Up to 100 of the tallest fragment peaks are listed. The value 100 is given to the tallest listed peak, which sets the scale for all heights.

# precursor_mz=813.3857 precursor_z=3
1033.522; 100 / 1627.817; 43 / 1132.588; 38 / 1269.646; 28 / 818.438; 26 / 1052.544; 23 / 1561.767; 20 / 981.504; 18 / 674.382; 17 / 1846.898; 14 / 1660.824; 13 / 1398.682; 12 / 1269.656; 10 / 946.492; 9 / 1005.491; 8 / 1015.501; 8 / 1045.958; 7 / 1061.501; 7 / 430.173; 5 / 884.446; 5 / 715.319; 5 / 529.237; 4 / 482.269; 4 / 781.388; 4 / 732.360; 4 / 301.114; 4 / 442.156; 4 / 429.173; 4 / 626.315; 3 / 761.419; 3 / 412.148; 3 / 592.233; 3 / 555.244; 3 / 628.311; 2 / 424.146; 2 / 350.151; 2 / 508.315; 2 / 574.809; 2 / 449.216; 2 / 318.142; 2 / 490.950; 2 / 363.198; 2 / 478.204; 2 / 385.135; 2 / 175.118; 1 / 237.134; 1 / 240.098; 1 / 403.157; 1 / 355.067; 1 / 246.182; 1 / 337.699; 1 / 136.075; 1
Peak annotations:
1033.522,y10+
1132.588,y11+
818.438,y8+
1561.767,y14+
674.382,y6+
1846.898,y16+
1660.824,y15+
1398.682,y13+
1269.656,y12+
946.492,y9+
1005.491,y17++
1015.501,y10-H2O+
430.173,int(YEH)
529.237,int(VYEH)
781.388,y14++
301.114,b3+
429.173,b4+
626.315,y12-H2O++
761.419,y7+
412.148,b4-NH3+
592.233,b5+
350.151,int(YW)
449.216,int(YWV)
363.198,y3+
175.118,y1+
237.134,int(HV)
337.699,y6++
136.075,Y immonium
Candidate peptides:
- DGQQYWVYEHVSQGSPTITSR 99%
Bonds covered: 15 of 20 | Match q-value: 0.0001 | Protein: PsbP C-terminal domain-containing protein (CHLRE_07g328200v5, A8IHH9) | Species: Chlamydomonas reinhardtii | Precursor neutral mass: 2437.135 Da
Probably mixed in: EGDTGLAAC[+57.0215]ELYVVK (2+, m/z 812.90): y2+ 246.182, y4+ 508.315, b8+ 715.319, y8+ 981.504, y9+ 1052.544

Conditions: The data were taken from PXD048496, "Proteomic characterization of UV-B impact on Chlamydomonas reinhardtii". The specimen is from Chlamydomonas reinhardtii. Sample details: material: cells, membrane-enriched pellet; treatment: UV-B; time: 16 h; medium: High Salt Medium. The peptides result from digestion with trypsin. Data acquired on Q Exactive HF.